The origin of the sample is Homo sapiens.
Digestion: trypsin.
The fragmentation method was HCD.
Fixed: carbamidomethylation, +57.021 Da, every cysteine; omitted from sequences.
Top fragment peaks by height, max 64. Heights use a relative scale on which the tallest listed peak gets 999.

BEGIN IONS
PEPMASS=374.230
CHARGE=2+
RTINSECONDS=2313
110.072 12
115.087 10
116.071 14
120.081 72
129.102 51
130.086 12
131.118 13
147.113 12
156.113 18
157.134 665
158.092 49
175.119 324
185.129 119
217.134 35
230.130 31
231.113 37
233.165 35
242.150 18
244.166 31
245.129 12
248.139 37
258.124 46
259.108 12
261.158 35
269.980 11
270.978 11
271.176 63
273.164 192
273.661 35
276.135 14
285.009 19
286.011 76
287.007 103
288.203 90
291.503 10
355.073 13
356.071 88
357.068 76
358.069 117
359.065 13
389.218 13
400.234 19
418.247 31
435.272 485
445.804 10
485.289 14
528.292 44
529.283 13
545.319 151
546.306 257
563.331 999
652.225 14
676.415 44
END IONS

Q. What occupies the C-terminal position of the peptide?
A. Arginine, i.e. R.

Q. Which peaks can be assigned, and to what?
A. y1+ = 175.119 | y2+ = 288.203 | y3+ = 435.272 | y4+ = 563.331 | y5+ = 676.415 | b2+ = 185.129 | y1-NH3+ = 158.092 | y2-NH3+ = 271.176 | y3-NH3+ = 418.247 | y4-H2O+ = 545.319 | y4-NH3+ = 546.306 | a2+ = 157.134 | internal FL-CO = 233.165 | internal LQ = 242.150 | internal QF-CO = 248.139 | internal FL = 261.158 | internal QF = 276.135 | internal LQF = 389.218 | immonium F = 120.081

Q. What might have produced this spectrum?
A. ALQFLR (almost certain, 98%)